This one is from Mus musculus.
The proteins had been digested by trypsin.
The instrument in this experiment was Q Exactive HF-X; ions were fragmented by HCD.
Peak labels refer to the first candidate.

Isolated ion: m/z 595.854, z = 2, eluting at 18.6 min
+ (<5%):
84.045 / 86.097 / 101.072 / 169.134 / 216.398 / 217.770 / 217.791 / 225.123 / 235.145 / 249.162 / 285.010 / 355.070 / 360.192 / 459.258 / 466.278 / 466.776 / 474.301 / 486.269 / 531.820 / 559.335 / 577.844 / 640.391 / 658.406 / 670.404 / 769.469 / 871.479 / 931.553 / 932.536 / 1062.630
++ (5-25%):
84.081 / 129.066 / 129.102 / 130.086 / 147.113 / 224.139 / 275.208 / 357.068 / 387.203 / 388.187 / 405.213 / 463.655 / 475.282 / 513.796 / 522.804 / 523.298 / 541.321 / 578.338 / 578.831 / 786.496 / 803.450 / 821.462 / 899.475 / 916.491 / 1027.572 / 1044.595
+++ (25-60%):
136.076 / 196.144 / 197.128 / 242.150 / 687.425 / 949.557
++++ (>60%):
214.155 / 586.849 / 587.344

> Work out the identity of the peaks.
147.11 y1; 275.21 y2; 474.30 y4; 687.43 y6; 786.50 y7; 949.56 y8; 475.28 y8^2; 531.82 y9^2; 242.15 b2; 405.21 b3; 916.49 b8; 1044.60 b9; 522.80 b9^2; 129.10 y1-18; 130.09 y1-17; 670.40 y6-17; 769.47 y7-17; 932.54 y8-17; 224.14 b2-18; 225.12 b2-17; 387.20 b3-18; 388.19 b3-17; 486.27 b4-18; 899.48 b8-17; 1027.57 b9-17; 513.80 b9-18^2; 101.07 a1; 214.16 a2; 586.85 prec-18^2; 587.34 prec-17^2; 84.05 immonium Q-17; 84.08 immonium K-17; 86.10 immonium L/I; 136.08 immonium Y

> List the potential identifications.
1. QIYVGRAQKK, 99%

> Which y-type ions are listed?
y1, y2, y4, y6, y7, y8 and y9.

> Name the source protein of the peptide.
Polyadenylate-binding protein 1 (Pabpc1, P29341), residues 260 to 269; the same sequence is also encoded elsewhere (other genes: 1).